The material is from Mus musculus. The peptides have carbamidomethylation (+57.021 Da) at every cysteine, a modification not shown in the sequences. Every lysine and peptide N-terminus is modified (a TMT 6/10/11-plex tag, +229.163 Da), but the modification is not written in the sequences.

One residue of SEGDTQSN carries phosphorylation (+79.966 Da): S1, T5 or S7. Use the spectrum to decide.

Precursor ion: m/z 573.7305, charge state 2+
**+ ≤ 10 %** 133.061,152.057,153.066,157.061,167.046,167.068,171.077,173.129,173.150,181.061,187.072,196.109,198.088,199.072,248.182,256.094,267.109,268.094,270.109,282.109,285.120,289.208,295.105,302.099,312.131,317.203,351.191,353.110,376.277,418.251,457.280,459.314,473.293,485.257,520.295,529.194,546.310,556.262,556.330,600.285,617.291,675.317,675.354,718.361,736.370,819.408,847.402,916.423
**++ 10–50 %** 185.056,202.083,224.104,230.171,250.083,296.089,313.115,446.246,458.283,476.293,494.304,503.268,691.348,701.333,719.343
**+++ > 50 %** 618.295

S7 accounts for b5 at 719.343 and b6 at 847.402, which T5 cannot do. b2 at 446.246, b3 at 503.268 and b4 at 618.295 will fit S7 but will not fit S1. The modification is located at S7, i.e. SEGDTQS(ph)N.

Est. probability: 99%
What each peak is:
y1	133.061
internal EG	187.072
y2-H3PO4	202.083
whole tag	230.171
a1	289.208
internal EGD	302.099
b1	317.203
a2	418.251
b2	446.246
b3-H2O	485.257
b3	503.268
b4-H2O	600.285
b4	618.295
a5	691.348
b5-H2O	701.333
b5	719.343
a6	819.408
b6	847.402
b7-H3PO4	916.423